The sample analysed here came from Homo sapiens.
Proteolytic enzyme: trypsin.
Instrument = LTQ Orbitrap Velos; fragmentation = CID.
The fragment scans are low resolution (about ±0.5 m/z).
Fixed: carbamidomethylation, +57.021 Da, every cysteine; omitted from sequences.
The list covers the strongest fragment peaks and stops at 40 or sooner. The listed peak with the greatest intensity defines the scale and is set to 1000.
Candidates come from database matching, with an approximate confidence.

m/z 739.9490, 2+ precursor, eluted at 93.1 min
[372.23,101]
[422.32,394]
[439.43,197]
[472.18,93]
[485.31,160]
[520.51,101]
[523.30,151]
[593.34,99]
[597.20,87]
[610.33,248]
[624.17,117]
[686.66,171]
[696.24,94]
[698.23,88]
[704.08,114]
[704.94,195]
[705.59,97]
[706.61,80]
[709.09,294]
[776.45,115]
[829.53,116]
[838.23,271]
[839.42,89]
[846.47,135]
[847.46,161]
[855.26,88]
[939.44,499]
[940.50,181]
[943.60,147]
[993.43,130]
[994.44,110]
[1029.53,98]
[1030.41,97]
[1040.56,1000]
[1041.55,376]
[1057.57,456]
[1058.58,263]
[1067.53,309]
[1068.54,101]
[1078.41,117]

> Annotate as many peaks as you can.
mz,ion
422.32,y4+
846.47,y8+
943.60,y9+ +P
1040.56,y10+ +P
439.43,b3+ +LYR(+6.02)
829.53,b7+
1057.57,b9+ +LD
1041.55,y10+ isotope
1058.58,b9+ isotope

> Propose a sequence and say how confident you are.
* LYR(+6.02)PPPVLDALGR(+6.02) [99%]

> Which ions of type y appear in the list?
y4, y8, y9 and y10.

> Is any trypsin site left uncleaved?
None were missed.